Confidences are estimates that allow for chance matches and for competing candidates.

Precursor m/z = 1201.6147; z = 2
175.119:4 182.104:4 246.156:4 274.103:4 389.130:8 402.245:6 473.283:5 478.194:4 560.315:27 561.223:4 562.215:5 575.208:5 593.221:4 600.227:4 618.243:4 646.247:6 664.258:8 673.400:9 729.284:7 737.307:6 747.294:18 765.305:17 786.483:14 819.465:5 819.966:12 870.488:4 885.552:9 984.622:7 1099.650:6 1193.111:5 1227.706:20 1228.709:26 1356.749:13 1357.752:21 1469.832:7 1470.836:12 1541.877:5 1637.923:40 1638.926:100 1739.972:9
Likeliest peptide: GFSGEDATPALEGADVVLISAGVAR (prob. 0.99)
Molecular formula: C104H168N28O37
Error: +1.0 ppm
Matched intensity: 64%
Cleavages seen: 17 of 24
Neutral mass: 2401.215 Da
Order not shown by the fragments: G1-E5, P9-A10, G13-A14, G22-V23
Fragment matches: y1 +R 175.119, y2 +A 246.156, y4 +GV 402.245, y5 +A 473.283, y6 +S 560.315, y7 +I 673.400, y8 +L 786.483, y9 +V 885.552, y10 +V 984.622, y11 +D 1099.650, y13 +GA 1227.706, y14 +E 1356.749, y15 +L 1469.832, y17 +PA 1637.923, y17(2+) 819.465, b5 478.194, b6 +D 593.221, b7 +A 664.258, b8 +T 765.305, b6-H2O 575.208, b7-H2O 646.247, b8-H2O 747.294, a8 737.307, parent-NH3(2+) 1193.111, internal SGE 274.103, internal SGED 389.130, y13 13C 1228.709, y14 13C 1357.752

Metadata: Proteins were cut into peptides with trypsin. Which instrument and fragmentation? Orbitrap Exploris 480 and HCD.